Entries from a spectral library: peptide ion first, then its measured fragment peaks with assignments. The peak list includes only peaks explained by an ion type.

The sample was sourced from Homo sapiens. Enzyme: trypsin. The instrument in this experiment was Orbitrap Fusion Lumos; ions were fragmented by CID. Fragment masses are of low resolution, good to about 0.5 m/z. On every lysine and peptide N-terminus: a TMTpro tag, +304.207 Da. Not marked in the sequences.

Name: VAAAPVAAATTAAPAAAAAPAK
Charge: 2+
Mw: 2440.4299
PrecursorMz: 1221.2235
peak_mz: [404.3,451.4,475.4,546.4,617.4,618.4,619.5,620.4,690.5,761.5,813.6,832.5,884.6,903.7,955.6,1026.7,1027.6,1071.7,1072.7,1127.8,1142.7,1143.7,1281.8,1282.7,1299.8,1300.8,1314.8,1370.8,1371.8,1415.8,1416.8,1486.8,1487.7,1538.8,1557.9,1609.9,1629.0,1681.0,1752.0,1753.0,1823.0,1824.1,1825.0,1826.0,1896.1,1967.1]
rel_int: [7,11,7,14,40,9,71,8,24,13,14,11,10,9,20,20,6,98,27,18,34,10,28,9,20,7,12,100,36,16,7,14,7,6,13,13,15,11,17,5,39,16,35,21,6,4]
ion: ["b1","y1","b2","b3","b4","b4 M+1","y3","y3 M+1","y4","y5","b6","y6","b7","y7","b8","b9","b9 M+1","y9","y9 M+1","b10","y10","y10 M+1","b12-H2O","b12-H2O M+1","b12","b12 M+1","y12","b13","b13 M+1","y13","y13 M+1","y14","y14 M+1","b15","y15","b16","y16","b17","b18","b18 M+1","b19","b19 M+1","y18","y18 M+1","y19","y20"]
Reliability: very strong, 99%

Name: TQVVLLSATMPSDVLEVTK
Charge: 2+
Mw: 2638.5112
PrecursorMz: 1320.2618
peak_mz: [451.4,534.4,552.4,633.5,732.5,733.5,845.6,846.6,893.6,958.7,959.6,992.7,1028.6,1045.7,1098.7,1199.8,1200.8,1217.8,1218.8,1291.8,1292.7,1330.8,1331.8,1422.8,1523.9,1594.9,1681.9]
rel_int: [12,9,13,22,27,13,39,22,13,47,30,11,9,16,28,39,40,27,26,98,100,12,20,19,21,13,27]
ion: ["y1","b2 or y2-H2O","y2","b3 or y3-H2O","b4","b4 M+1","b5","b5 M+1","y5","b6","b6 M+1","y6","b7-NH3","b7","b8-H2O","b9-H2O","b9-NH3","b9","b9 M+1","y9","y9 M+1","b10-H2O","b10-NH3","y10","y11","y12","y13"]
Reliability: very strong, 99%